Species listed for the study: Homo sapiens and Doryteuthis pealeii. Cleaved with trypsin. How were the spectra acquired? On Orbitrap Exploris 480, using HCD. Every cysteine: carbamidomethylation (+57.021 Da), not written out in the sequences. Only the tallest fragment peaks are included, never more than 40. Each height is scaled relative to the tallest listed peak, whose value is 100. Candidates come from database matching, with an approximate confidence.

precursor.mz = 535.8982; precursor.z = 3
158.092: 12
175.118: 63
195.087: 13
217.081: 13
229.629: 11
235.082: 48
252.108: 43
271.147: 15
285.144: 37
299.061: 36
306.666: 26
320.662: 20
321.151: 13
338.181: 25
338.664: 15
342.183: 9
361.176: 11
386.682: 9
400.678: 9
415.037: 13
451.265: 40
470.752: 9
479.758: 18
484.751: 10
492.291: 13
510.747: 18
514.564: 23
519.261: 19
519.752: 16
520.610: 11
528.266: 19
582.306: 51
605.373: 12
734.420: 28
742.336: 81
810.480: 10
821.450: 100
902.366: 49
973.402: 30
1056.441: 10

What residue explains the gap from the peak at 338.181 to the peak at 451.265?
The step is 113.084; leucine or isoleucine (L/I) has residue mass 113.084 and matches it.

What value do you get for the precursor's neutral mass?
Applying (m/z − 1.00728) × 3 yields 1604.673 Da.

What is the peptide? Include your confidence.
1) HGKYM(+15.99)ACCMLYR, probability 99%

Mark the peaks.
y1-NH3: 158.092
y1: 175.118
b2: 195.087
y2-NH3: 321.151
y2: 338.181
y3: 451.265
precursor-CH4SO 3+: 514.564
y4: 582.306
y5: 742.336
y6: 902.366
y7: 973.402
y8-CH4SO: 1056.441
Apparently also in the isolation window: NHSEIVFAR (2+, m/z 536.78): b2 252.108, y4 492.291, y5 605.373, y6 734.420, y7 821.450